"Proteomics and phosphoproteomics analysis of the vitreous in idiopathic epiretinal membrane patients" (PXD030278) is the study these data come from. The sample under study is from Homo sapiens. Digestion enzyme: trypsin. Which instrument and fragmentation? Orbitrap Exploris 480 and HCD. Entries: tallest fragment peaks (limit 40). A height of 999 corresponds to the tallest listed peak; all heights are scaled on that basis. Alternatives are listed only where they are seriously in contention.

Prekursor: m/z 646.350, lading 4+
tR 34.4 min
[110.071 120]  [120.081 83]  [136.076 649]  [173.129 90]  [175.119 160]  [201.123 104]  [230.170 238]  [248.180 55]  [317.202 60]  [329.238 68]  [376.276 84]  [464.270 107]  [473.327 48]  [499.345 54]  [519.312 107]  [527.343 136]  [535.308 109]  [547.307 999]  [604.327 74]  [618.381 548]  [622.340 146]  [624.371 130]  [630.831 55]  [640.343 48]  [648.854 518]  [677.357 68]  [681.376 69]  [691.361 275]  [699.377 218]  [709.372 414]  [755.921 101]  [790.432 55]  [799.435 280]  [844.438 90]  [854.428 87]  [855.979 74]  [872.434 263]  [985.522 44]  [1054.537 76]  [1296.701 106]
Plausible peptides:
  (+229.16)-YAASSYLSLTPEQWK(+229.16)SHR [99%]
Intensity explained: 64%; Bond coverage: 10 of 17; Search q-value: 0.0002
Peak annotations:
[110.071 120] [imm(H)]  [120.081 83] [?]  [136.076 649] [imm(Y)]  [173.129 90] [LS-28 internal]  [175.119 160] [y1]  [201.123 104] [LS internal]  [230.170 238] [tag ion]  [248.180 55] [?]  [317.202 60] [?]  [329.238 68] [?]  [376.276 84] [?]  [464.270 107] [b2]  [473.327 48] [?]  [499.345 54] [?]  [519.312 107] [?]  [527.343 136] [?]  [535.308 109] [b3]  [547.307 999] [?]  [604.327 74] [b4-18]  [618.381 548] [?]  [622.340 146] [b4]  [624.371 130] [?]  [630.831 55] [?]  [640.343 48] [y8-17^2]  [648.854 518] [y8^2]  [677.357 68] [?]  [681.376 69] [a5]  [691.361 275] [b5-18]  [699.377 218] [y9^2]  [709.372 414] [b5]  [755.921 101] [y10^2]  [790.432 55] [y11-18^2]  [799.435 280] [y11^2]  [844.438 90] [a6]  [854.428 87] [b6-18]  [855.979 74] [y12^2]  [872.434 263] [b6]  [985.522 44] [b7]  [1054.537 76] [b8-18]  [1296.701 106] [y8]